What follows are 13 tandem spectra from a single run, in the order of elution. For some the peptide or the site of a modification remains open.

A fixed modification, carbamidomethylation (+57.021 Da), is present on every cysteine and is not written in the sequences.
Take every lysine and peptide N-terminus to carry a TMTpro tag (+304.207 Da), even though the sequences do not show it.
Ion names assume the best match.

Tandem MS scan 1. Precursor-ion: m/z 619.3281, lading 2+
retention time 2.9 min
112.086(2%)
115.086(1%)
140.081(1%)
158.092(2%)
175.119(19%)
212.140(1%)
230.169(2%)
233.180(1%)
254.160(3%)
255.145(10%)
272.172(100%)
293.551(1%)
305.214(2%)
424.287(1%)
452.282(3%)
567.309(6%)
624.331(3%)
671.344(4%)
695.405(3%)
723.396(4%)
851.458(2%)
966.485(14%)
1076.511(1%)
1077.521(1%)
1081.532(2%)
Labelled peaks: 175.119 y1 +R | 272.172 y2 +P | 671.344 y6 | 452.282 b1 +F | 567.309 b2 +D | 624.331 b3 +G | 723.396 b4 +V | 851.458 b5 +Q | 966.485 b6 +D | 158.092 y1-NH3 | 254.160 y2-H2O | 255.145 y2-NH3 | 424.287 a1 | 695.405 a4 | 112.086 imm. R-NH3 | 305.214 intact tag
Likeliest peptide: FDGVQDPR - 0.99
Bonds covered: 7 of 7

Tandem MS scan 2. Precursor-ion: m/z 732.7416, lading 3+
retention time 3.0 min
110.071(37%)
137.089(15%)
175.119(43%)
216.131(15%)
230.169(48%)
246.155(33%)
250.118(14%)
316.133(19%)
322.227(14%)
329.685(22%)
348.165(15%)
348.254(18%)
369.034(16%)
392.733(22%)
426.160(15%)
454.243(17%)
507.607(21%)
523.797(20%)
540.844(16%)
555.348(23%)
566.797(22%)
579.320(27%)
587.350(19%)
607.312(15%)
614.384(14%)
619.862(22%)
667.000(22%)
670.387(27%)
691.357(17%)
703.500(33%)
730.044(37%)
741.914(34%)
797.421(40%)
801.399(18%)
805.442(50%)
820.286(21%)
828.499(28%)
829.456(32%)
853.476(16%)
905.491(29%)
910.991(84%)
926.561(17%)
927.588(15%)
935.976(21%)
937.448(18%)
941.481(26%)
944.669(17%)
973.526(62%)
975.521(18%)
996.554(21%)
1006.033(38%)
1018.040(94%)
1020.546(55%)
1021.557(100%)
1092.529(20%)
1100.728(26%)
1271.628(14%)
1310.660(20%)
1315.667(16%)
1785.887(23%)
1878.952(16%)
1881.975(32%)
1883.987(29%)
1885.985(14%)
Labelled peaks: 175.119 y1 +R | 246.155 y2 +A | 587.350 y5 +VEI | 829.456 y8 +NGA | 1315.667 y12 | 555.348 b5²⁺ | 619.862 b6²⁺ +E | 805.442 b10²⁺ | 941.481 y9-NH3 | 910.991 b12-NH3²⁺
Likeliest peptide: GKSEVEENGAVEIAR - 0.99
Bonds covered: 7 of 14

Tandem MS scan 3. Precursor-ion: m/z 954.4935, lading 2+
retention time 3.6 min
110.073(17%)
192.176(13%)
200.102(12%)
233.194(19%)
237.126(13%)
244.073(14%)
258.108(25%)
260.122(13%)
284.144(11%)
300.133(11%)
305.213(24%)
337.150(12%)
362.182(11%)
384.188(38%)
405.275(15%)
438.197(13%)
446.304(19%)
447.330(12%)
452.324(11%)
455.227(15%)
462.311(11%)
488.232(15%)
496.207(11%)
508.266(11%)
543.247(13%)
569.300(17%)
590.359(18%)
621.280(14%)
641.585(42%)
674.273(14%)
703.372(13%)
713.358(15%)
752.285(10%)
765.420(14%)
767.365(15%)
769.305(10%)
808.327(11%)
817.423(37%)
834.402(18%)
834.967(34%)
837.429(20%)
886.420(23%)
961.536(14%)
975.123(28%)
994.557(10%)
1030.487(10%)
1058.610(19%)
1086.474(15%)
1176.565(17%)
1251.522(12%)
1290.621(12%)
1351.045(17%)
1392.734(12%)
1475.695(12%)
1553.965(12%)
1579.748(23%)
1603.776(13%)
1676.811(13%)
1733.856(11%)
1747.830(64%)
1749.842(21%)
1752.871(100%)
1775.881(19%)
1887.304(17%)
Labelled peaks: 569.300 y5 | 886.420 y8 +ETS | 1290.621 y12 | 1475.695 y14 +GQ | 765.420 b4 | 1733.856 b14 | 384.188 y3-NH3 | 455.227 y4-NH3 | 405.275 a1 | 590.359 a3 | 305.213 intact tag
Likeliest peptide: QGQFLGSETSPAPER - 0.99
Bonds covered: 6 of 14

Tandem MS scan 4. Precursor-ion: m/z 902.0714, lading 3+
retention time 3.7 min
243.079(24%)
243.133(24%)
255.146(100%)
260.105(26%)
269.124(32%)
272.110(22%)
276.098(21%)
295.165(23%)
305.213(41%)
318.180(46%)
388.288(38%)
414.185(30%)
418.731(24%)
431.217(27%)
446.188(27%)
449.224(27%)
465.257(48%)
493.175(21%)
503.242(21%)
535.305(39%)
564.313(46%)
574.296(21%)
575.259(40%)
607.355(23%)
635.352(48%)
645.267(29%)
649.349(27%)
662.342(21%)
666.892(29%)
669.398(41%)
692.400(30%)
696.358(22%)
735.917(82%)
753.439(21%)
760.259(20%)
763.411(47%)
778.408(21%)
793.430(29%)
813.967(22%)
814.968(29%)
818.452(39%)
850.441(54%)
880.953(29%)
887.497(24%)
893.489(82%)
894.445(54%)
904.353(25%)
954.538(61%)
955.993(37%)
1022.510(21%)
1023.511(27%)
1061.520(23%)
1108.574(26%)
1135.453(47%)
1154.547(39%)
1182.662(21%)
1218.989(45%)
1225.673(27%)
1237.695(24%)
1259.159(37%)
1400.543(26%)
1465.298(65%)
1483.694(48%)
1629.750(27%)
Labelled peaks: 255.146 y2 +HV | 449.224 y4 +GH | 564.313 b2 +MQ | 635.352 b3 +A | 763.411 b4 +Q | 894.445 b5 +M | 1022.510 b6 +Q | 431.217 y4-H2O | 607.355 a3 | 305.213 intact tag | 1023.511 b6+i
Likeliest peptide: MQAQMQM[Oxidation]QMQGGDGDGGALGHHV - 0.50; alternatively MQAQMQMQM[Oxidation]QGGDGDGGALGHHV - 0.40
These differ only in where the modification sits.

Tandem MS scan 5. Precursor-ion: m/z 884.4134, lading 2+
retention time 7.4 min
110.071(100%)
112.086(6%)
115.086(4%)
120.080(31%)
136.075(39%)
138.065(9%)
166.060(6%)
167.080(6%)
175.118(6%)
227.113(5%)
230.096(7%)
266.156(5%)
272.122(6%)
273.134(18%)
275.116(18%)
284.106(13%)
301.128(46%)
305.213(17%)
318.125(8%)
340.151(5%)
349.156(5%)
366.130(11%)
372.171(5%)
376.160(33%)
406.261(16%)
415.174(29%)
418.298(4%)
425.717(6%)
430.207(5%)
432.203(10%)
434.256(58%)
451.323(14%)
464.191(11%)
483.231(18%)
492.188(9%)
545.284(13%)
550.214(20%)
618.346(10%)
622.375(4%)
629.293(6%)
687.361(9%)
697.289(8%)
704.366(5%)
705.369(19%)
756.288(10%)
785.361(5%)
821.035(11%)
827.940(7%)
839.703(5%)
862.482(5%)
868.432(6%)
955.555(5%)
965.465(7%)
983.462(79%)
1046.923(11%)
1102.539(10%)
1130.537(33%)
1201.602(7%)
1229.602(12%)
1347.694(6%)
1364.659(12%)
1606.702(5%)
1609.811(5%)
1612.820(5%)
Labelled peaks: 376.160 y3 +HYG | 785.361 y6 +FVY | 434.256 b1 +E | 618.346 b3 +PS | 705.369 b4 +S | 868.432 b5 +Y | 983.462 b6 +D | 1130.537 b7 +F | 1229.602 b8 +V | 687.361 b4-H2O | 965.465 b6-H2O | 406.261 a1 | 1102.539 a7 | 1201.602 a8 | 272.122 int(PSS) | 273.134 int(YH-CO) | 301.128 int(YH) | 366.130 int(SYD) | 464.191 int(YHY) | 550.214 int(PSSYD) | 110.071 imm. H | 120.080 imm. F | 136.075 imm. Y | 305.213 intact tag
Likeliest peptide: EPSSYDFVYHYG - 0.99
Bonds covered: 8 of 11

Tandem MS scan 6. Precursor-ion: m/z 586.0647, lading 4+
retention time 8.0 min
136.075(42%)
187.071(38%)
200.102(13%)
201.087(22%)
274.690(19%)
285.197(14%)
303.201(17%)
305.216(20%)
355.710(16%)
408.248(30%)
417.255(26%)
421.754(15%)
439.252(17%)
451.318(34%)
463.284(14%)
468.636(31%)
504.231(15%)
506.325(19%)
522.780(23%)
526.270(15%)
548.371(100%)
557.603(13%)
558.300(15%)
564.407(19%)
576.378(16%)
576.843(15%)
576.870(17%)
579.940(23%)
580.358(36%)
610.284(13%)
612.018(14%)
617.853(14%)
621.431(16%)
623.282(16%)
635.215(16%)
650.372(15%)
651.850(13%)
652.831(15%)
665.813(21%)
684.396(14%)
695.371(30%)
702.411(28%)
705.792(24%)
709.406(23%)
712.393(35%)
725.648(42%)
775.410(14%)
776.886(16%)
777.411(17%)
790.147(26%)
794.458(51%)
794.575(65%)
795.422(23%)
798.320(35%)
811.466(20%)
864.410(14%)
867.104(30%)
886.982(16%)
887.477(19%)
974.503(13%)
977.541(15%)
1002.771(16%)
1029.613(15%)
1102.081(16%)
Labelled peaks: 451.318 y1 +K | 548.371 y2 +P | 274.690 y2²⁺ | 463.284 b2 +AS | 576.378 b3 +L | 652.831 y10-H2O²⁺ | 974.503 y17-H2O²⁺ | 702.411 b5-H2O | 305.216 intact tag
Likeliest peptide: ASLGSLEGEAEAEASSPK - 0.60; alternatively none of these - 0.40

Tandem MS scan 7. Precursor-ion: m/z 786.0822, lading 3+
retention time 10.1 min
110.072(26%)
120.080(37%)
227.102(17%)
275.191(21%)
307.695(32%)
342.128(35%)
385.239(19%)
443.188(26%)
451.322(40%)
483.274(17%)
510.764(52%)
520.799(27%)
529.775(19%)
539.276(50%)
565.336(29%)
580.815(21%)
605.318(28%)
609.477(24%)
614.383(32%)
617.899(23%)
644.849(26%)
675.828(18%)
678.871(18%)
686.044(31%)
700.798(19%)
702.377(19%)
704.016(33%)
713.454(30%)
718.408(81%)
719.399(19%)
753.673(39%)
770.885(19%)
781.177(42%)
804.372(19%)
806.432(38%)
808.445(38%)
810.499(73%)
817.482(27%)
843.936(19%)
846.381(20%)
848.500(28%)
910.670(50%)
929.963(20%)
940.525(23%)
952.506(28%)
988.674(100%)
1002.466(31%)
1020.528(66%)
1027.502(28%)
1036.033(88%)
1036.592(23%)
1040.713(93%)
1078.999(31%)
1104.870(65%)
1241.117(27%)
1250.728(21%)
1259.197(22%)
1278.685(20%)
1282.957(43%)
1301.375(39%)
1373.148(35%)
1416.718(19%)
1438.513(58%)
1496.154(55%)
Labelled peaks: 451.322 y1 +K | 614.383 y2 +Y | 307.695 y2²⁺ | 713.454 y3 +V | 810.499 y4 +P | 1036.592 y6 +PE | 605.318 b3 +NDA | 718.408 b4 +I | 120.080 imm. F
Likeliest peptide: NDAINPEDFPEPVYK - 0.99
Bonds covered: 7 of 14

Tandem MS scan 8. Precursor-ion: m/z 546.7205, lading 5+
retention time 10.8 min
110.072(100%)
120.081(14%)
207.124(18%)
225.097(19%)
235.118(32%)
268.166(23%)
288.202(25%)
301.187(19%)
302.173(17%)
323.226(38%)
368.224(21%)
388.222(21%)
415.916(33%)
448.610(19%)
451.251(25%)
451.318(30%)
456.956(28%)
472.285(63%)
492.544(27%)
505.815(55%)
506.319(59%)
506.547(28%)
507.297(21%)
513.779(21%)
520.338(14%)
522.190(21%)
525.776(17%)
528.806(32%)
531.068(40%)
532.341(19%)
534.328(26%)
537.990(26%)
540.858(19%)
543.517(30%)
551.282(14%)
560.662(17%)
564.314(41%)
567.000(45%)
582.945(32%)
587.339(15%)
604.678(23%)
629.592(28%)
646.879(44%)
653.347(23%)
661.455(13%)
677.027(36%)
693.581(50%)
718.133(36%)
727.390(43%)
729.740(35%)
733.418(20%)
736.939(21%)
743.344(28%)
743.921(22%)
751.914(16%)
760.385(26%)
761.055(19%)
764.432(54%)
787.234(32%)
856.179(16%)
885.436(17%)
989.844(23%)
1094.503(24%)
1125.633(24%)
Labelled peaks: 288.202 y2 +LR | 564.314 y4 +FE | 764.432 y6 +SL | 451.251 y7²⁺ +H | 505.815 b3²⁺ +WSK | 448.610 b6³⁺ +PHV | 472.285 b7³⁺ +A | 302.173 int(TLS) | 110.072 imm. H | 120.081 imm. F | 506.319 b3²⁺+i
Likeliest peptide: WSKPHVATLSLHSLFELR - 0.90
Bonds covered: 7 of 17

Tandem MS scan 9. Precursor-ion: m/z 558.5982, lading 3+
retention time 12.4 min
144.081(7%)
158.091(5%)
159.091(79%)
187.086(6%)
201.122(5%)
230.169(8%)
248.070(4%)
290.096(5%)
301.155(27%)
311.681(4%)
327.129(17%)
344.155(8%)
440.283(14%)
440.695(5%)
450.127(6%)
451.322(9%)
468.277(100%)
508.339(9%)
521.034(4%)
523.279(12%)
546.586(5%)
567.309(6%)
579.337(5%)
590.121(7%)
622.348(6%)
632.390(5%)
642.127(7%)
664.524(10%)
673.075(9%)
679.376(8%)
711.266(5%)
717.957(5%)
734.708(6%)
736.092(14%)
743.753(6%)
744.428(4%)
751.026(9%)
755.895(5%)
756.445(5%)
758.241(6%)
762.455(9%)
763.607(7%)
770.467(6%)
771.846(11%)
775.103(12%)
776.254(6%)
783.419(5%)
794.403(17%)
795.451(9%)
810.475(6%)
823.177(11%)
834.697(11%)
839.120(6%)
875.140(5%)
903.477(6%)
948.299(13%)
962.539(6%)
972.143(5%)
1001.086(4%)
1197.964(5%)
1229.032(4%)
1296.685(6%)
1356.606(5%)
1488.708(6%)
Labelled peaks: 468.277 b1 +Y | 622.348 b3 +PG | 679.376 b4 +G | 794.403 b5 +D | 1356.606 b10 | 440.283 a1 | 290.096 int(SSD) | 327.129 int(PGGD) | 450.127 int(DCSS) | 159.091 imm. W
Likeliest peptide: YPGGDCSSDIWI - 0.90
Bonds covered: 5 of 11

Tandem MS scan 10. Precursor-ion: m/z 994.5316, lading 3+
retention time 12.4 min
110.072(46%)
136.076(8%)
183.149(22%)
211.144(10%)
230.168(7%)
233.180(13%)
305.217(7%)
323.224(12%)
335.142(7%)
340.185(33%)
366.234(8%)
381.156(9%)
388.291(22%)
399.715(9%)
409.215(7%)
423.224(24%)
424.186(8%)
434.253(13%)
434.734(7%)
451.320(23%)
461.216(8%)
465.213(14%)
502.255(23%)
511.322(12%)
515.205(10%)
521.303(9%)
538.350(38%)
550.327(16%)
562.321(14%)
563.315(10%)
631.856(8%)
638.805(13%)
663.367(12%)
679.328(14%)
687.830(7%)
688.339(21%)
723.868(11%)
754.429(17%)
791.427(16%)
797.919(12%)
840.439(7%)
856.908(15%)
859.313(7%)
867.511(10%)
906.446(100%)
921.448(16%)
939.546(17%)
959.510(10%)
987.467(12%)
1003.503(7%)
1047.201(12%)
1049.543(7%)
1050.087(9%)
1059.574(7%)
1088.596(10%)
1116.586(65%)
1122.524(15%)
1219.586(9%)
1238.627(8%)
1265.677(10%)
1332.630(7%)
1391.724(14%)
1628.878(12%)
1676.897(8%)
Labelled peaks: 451.320 y1 +K | 538.350 y2 +S | 754.429 y4 +SE | 867.511 y5 +L | 434.253 b1 +E | 562.321 b3 +GA | 663.367 b4 +T | 791.427 b6 +GA | 906.446 b7 +D | 1003.503 b8 +P | 1116.586 b9 +L | 1265.677 y23-H2O²⁺ | 1088.596 a9 | 340.185 int(PLE) | 423.224 int(DPLP) | 550.327 int(PLPLE) | 305.217 intact tag
Likeliest peptide: EGATGADPLPLETSAESLALSESK - 0.90
Bonds covered: 11 of 23

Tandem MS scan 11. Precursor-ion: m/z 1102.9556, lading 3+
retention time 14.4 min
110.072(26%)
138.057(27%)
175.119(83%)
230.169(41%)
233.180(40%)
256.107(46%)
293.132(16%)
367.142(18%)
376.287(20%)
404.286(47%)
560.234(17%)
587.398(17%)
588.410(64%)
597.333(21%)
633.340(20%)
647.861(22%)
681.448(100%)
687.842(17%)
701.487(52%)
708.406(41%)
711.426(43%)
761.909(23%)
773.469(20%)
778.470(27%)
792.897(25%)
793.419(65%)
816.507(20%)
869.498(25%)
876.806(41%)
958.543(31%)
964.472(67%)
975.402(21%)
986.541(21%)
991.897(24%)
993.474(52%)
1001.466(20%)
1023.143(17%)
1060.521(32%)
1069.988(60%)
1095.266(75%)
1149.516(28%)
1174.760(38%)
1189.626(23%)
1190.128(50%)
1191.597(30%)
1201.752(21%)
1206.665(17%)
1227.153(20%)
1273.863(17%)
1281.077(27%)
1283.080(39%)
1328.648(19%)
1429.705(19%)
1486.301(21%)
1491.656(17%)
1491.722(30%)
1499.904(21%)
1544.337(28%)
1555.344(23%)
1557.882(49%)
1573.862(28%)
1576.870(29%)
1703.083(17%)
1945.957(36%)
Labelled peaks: 175.119 y1 +R | 1149.516 y9 | 1491.722 y12 +TQL | 1945.957 y16 | 1189.626 y17²⁺ +K | 404.286 b1 +V | 588.410 b3 +LA | 701.487 b4 +L | 681.448 b7²⁺ +LDK | 1703.083 b10 +PPF | 1023.143 b13²⁺ +LTQ | 964.472 y16-H2O²⁺ | 1557.882 b22-H2O²⁺ | 376.287 a1 | 110.072 imm. H | 1190.128 y17²⁺+i
Likeliest peptide: VLALLDKPPFLTQLHSCFQTVDR - 0.90
Bonds covered: 10 of 22

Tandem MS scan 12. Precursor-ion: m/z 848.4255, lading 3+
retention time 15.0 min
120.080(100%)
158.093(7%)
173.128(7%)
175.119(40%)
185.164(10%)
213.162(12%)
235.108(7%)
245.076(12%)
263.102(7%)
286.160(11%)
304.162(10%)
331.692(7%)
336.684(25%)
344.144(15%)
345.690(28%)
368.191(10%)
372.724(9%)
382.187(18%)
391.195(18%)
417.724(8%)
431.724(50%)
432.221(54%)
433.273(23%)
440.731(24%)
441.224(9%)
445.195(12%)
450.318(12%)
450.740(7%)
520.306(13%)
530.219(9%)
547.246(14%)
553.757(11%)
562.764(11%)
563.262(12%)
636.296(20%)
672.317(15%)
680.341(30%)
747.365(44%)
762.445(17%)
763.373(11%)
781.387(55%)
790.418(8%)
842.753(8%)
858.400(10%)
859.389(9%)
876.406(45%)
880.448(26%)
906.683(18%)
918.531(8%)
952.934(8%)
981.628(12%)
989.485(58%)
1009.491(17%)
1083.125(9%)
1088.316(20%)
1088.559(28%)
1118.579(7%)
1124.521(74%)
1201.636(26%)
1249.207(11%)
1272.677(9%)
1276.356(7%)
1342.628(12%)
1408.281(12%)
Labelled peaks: 175.119 y1 +R | 304.162 y2 +E | 432.221 y3 +Q | 547.246 y4 +D | 747.365 y6 +SI | 876.406 y7 +E | 989.485 y8 +L | 1088.559 y9 +V | 1201.636 y10 +L | 1272.677 y11 +A | 433.273 b1 +Q | 520.306 b2 +S | 680.341 b3 +C | 781.387 b4 +T | 880.448 b5 +V | 1009.491 b6 +E | 1124.521 b7 +D | 1342.628 b9 +FA | 158.093 y1-NH3 | 530.219 y4-NH3 | 858.400 y7-H2O | 859.389 y7-NH3 | 763.373 b4-H2O | 842.753 precursor-NH3³⁺ | 185.164 int(LV-CO) | 213.162 int(LV) | 235.108 int(DF-CO) | 245.076 int(ED) | 263.102 int(DF) | 344.144 int(VED) | 445.195 int(TVED) | 120.080 imm. F
Likeliest peptide: QSCTVEDFALVLESIDQER - 0.99
Bonds covered: 17 of 18

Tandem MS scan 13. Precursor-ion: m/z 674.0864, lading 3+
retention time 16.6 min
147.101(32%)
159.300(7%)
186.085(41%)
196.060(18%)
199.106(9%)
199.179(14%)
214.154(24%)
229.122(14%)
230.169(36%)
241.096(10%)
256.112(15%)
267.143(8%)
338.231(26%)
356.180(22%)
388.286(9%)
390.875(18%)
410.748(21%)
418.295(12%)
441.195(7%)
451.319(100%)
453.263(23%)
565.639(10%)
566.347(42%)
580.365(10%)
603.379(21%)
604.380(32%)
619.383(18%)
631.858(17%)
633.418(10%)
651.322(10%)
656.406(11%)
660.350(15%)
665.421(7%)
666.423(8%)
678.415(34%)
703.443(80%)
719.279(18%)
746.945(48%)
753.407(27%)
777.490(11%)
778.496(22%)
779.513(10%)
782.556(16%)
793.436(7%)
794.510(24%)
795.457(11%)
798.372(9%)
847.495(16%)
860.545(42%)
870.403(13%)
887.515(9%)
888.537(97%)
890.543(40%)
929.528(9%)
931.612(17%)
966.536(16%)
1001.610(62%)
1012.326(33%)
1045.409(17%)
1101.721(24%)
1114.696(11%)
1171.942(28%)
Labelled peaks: 451.319 y1 +K | 566.347 y2 +D | 665.421 y3 +V | 778.496 y4 +L | 418.295 b1 +L | 604.380 b2 +W | 703.443 b3 +V | 888.537 b5 +GQ | 1001.610 b6 +L | 1114.696 b7 +L
Likeliest peptide: LWVGQLLQLVDK - 0.99
Bonds covered: 10 of 11

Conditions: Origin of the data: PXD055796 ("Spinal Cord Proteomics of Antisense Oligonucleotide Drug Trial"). Sample species: Homo sapiens. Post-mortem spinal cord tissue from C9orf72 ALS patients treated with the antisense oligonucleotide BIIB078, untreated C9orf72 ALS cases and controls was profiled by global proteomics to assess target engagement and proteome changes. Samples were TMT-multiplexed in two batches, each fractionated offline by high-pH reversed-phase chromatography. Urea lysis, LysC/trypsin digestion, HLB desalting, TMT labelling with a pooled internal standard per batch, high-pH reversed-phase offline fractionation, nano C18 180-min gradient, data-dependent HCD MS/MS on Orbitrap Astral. Protease for the digest: trypsin. Instrument: Orbitrap Astral; fragmentation: HCD.